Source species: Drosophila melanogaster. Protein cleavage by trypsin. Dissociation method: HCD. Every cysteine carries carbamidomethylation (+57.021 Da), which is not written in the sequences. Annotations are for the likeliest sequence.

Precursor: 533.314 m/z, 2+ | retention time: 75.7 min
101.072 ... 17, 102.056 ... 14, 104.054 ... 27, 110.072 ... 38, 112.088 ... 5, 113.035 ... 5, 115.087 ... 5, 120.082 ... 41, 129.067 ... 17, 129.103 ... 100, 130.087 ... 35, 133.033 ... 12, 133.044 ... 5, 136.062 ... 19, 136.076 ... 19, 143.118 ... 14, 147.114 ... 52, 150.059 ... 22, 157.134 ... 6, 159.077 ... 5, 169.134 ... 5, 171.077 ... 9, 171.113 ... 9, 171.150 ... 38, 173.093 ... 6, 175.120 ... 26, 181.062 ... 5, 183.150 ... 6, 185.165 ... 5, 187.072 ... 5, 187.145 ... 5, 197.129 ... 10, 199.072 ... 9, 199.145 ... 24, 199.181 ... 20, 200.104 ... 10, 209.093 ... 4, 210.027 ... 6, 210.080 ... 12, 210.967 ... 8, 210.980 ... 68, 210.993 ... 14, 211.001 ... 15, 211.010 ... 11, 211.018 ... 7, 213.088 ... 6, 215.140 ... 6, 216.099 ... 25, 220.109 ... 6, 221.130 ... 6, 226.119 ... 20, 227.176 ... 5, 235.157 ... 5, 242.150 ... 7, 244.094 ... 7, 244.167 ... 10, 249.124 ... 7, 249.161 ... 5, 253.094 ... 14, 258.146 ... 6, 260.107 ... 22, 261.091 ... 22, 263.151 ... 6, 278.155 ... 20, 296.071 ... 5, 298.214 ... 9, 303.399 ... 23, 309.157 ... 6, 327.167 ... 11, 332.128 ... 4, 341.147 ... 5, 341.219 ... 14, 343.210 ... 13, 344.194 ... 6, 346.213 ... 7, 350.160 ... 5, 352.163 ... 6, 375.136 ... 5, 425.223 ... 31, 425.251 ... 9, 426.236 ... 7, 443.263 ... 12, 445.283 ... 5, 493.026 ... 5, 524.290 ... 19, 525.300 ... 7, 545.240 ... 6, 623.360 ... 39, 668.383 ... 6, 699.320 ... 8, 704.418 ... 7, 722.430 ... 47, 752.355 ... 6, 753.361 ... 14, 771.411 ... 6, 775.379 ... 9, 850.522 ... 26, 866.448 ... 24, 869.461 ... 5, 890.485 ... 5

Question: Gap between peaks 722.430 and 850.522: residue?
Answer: Gap of 128.092 observed, consistent with residue mass 128.095 for lysine (K).

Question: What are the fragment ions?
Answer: {"147.11": "y(1) +K", "278.16": "y(2) +M", "425.22": "y(3) +F", "524.29": "y(4) +V", "623.36": "y(5) +V", "722.43": "y(6) +V", "850.52": "y(7) +K", "216.10": "b(2) +TN", "344.19": "b(3) +K", "443.26": "b(4) +V", "129.10": "y(1)-H2O", "130.09": "y(1)-NH3", "199.07": "b(2)-NH3", "327.17": "b(3)-NH3", "425.25": "b(4)-H2O", "426.24": "b(4)-NH3", "525.30": "b(5)-NH3", "298.21": "int VVV", "346.21": "int VVF", "445.28": "int VVVF", "104.05": "imm(M)", "120.08": "imm(F)"}

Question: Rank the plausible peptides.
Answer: TNKVVVFMK
ID confidence: almost certain

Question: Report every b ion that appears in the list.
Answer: b2, b3 and b4.